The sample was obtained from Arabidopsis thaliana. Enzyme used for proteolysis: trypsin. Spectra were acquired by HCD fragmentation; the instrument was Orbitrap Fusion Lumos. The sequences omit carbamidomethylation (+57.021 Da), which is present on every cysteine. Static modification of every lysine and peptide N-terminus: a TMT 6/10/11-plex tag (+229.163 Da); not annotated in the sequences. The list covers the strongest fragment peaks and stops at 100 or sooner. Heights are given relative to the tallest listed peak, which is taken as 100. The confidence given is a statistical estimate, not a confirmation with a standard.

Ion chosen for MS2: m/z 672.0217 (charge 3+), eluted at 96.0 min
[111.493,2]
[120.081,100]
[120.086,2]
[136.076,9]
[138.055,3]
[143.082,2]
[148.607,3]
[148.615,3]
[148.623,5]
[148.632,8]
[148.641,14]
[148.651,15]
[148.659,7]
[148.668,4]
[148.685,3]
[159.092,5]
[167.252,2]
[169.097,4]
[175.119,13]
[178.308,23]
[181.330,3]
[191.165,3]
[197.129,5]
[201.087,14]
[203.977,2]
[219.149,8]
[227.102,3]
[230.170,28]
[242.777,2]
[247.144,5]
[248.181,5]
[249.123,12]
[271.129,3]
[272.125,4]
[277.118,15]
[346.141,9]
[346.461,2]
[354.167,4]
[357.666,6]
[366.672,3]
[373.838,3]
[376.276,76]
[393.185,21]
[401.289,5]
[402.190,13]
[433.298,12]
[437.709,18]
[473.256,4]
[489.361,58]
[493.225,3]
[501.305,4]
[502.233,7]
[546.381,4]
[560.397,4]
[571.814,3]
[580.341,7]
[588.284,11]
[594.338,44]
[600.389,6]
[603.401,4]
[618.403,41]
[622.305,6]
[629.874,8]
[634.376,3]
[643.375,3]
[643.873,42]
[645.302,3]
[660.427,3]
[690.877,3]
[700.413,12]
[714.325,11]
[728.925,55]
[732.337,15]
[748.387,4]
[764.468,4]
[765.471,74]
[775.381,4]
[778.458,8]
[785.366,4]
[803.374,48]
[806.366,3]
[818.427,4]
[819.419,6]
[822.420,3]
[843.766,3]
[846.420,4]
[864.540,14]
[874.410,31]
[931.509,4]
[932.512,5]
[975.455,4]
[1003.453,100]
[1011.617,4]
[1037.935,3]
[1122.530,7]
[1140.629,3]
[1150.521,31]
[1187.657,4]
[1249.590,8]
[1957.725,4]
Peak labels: 376.276 [y1], 489.361 [y2], 618.403 [y3], 765.471 [y4], 864.540 [y5], 1011.617 [y6], 473.256 [b2], 588.284 [b3], 645.302 [b4], 732.337 [b5], 803.374 [b6], 874.410 [b7], 1003.453 [b8], 1150.521 [b9], 1249.590 [b10], 600.389 [y3-H2O], 714.325 [b5-H2O], 785.366 [b6-H2O], 775.381 [a6], 846.420 [a7], 975.455 [a8], 1122.530 [a9], 143.082 [internal AA], 201.087 [internal AE], 219.149 [internal FV-CO], 247.144 [internal FV], 249.123 [internal EF-CO], 272.125 [internal AAE], 277.118 [internal EF], 120.081 [F immonium], 230.170 [cleaved tag]
Interpretation: NEDGSAAEFVFELK (near certain, 99%)
PTMs: only the fixed ones; Molecular formula: C85[13C]8H142N18[15N]2O29; Calculated mass: 2013.0461 Da; Precursor mass error: -1.4 ppm; Share of listed intensity explained: 59%; Bond coverage: 12 of 13; Neutral mass: 2013.043 Da; Order not shown by the fragments: N1-E2